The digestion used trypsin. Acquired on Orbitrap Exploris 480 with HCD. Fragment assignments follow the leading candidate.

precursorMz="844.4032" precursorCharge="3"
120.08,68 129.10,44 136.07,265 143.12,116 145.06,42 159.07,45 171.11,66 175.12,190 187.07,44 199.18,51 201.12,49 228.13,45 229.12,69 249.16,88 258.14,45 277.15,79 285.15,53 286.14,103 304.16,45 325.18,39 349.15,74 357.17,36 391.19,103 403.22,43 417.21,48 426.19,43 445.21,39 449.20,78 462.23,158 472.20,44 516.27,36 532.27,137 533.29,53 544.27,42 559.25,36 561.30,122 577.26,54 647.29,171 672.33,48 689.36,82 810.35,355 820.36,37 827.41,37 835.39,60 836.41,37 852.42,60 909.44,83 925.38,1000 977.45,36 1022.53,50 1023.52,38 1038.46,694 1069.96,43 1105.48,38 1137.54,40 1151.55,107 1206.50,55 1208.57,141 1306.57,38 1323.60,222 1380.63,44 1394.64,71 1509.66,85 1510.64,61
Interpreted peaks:
175.12,y1
304.16,y2
403.22,y3
532.27,y4
647.29,y5
810.35,y6
925.38,y7
1038.46,y8
1151.55,y9
1394.64,y12
1509.66,y13
277.15,b2
391.19,b3
462.23,b4
561.30,b5
689.36,b6
852.42,b7
909.44,b8
1022.53,b9
1137.54,b10
1208.57,b11
1323.60,b12
1380.63,b13
1306.57,y11-NH3
445.21,b4-NH3
544.27,b5-NH3
672.33,b6-NH3
835.39,b7-NH3
249.16,a2
143.12,int. AV-CO
159.07,int. DA-CO
171.11,int. AV
187.07,int. DA
201.12,int. ID-CO
228.13,int. VQ
229.12,int. ID
285.15,int. NAV
286.14,int. GID
349.15,int. YNA
357.17,int. GIDA
449.20,int. YGID
136.07,imm. Y
Top candidate: LYNAVQYGIDAN[Deamidated]GLIDYDEVER (high)
Chemical formula: C112H167N27O40
Calculated mass: 2530.1864 Da
Backbone bonds with an ion: 20 of 21
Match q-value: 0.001
Measured neutral mass: 2530.188 Da
Order not shown by the fragments: L1-Y2